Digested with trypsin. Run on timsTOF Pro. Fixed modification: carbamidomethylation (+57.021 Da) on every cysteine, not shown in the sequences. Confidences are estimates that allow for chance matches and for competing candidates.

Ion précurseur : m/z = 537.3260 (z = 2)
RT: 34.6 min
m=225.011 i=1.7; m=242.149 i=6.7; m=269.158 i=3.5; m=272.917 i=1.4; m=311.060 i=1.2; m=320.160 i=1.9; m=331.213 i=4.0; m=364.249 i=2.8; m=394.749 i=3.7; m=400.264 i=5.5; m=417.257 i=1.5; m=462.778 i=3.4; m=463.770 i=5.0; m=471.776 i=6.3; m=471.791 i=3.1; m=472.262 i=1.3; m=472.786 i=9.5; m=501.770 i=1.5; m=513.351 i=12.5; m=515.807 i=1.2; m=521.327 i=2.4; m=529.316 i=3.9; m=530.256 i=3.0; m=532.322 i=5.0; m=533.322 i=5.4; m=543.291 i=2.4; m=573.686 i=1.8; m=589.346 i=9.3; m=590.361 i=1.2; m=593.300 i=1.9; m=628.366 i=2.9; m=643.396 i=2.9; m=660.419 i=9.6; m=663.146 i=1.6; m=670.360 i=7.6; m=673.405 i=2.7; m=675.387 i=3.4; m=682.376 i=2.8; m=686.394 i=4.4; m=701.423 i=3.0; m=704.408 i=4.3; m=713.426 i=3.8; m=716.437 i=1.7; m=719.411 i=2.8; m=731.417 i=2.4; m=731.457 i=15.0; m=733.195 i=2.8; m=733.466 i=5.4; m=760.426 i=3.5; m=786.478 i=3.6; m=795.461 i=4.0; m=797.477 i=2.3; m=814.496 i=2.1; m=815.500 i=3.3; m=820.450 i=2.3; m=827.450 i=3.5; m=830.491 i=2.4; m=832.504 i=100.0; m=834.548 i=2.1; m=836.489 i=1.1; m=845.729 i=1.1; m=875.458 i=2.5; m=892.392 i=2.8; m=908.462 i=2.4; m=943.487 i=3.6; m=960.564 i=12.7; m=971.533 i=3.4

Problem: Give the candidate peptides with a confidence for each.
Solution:
- LQTAFLRPK 99%

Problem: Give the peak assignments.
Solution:
242.149,b2
320.160,int. TAF
400.264,y3
471.776,y8-18^2
513.351,y4
543.291,b5-18
643.396,y5-17
660.419,y5
731.457,y6
814.496,y7-18
830.491,b7
832.504,y7
960.564,y8